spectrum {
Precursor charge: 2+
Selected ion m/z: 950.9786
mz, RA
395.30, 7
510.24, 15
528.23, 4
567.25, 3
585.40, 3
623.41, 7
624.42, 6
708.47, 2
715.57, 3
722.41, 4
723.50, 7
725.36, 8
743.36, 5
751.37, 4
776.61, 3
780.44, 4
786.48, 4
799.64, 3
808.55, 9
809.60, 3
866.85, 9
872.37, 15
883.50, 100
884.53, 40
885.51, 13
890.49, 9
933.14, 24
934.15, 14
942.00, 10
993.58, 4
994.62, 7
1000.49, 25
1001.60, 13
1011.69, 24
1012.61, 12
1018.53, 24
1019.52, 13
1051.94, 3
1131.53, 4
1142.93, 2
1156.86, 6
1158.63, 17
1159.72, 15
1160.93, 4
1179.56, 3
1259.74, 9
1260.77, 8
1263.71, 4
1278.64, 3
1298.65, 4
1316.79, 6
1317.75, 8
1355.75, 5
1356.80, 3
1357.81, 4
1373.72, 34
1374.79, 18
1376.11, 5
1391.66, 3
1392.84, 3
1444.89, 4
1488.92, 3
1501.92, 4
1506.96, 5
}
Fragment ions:
- y3 +TLR(+6), 395.30
- y5 +LD, 623.41
- y6 +Y, 786.48
- y7 +P, 883.50
- y8 +Q, 1011.69
- y9 +F, 1158.63
- y10 +T, 1259.74
- y11 +G, 1316.79
- y12 +G, 1373.72
- y13 +A, 1444.89
- y14 +G, 1501.92
- y16^2 +GG, 808.55
- b7, 528.23
- b8 +G, 585.40
- b10 +GT, 743.36
- b11 +F, 890.49
- b12 +Q, 1018.53
- b14 +PY, 1278.64
- b15 +L, 1391.66
- y8-H2O, 993.58
- y8-NH3, 994.62
- y11-H2O, 1298.65
- y12-H2O, 1355.75
- b8-H2O, 567.25
- b10-H2O, 725.36
- b11-H2O, 872.37
- b12-H2O, 1000.49
- b7-H2O or y4, 510.24
- precursor-H2O^2, 942.00
- y7 M+1, 884.53
- b12-H2O M+1, 1001.60
- y8 M+1, 1012.61
- b12 M+1, 1019.52
- y9 M+1, 1159.72
- y10 M+1, 1260.77
- y12 M+1, 1374.79
- b15 M+1, 1392.84
Best match: VADGGGAGGTFQPYLDTLR(+6), probability 0.99
PTMs: a heavy SILAC label on R19; Formula: C77[13C]6H127N23O28; Calculated monoisotopic mass: 1899.9422 Da; Cleavages seen: 13 of 18; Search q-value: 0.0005; Species: Homo sapiens; Precursor neutral mass: 1899.943 Da

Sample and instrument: Sampled organism(s): Homo sapiens. enzyme=trypsin. Data acquired on LTQ Orbitrap Elite. Fragment tolerance: 0.5 m/z.